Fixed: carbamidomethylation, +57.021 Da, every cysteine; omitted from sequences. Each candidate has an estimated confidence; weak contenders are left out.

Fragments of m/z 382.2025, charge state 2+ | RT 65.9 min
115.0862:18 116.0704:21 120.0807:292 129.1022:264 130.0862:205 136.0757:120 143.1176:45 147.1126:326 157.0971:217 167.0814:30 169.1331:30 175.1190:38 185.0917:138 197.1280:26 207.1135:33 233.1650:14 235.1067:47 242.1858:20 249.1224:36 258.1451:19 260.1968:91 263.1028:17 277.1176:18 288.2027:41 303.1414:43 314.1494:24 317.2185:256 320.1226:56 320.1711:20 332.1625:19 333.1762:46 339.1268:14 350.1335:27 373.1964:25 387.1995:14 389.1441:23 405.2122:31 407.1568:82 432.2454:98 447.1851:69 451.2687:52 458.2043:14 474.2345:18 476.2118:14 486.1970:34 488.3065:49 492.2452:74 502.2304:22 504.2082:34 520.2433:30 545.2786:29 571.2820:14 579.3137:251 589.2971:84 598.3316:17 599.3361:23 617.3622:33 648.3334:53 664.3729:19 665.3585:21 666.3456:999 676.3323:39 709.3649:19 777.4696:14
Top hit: AM[Oxidation]IDGLK
Probability correct: 80%
Next best: SIMDAVK (prob. 5%)
Precursor neutral mass: 762.390 Da
Explained peaks (best match):
y1-H2O	129.1022
y1-NH3	130.0862
y1	147.1126
y2-H2O	242.1858
y2	260.1968
b3-H2O	314.1494
y3	317.2185
b3	332.1625
parent-H2O++	373.1964
y4	432.2454
b4	447.1851
b5-H2O	486.1970
b5	504.2082

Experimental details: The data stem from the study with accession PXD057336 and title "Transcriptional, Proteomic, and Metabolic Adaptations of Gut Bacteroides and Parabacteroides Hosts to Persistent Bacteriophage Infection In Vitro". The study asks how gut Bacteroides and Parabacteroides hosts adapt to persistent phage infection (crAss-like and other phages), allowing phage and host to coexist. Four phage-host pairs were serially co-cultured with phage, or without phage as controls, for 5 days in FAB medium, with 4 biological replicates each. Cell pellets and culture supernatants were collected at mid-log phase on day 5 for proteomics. The digestion used trypsin. Instrument and fragmentation method: Orbitrap Exploris 480, HCD.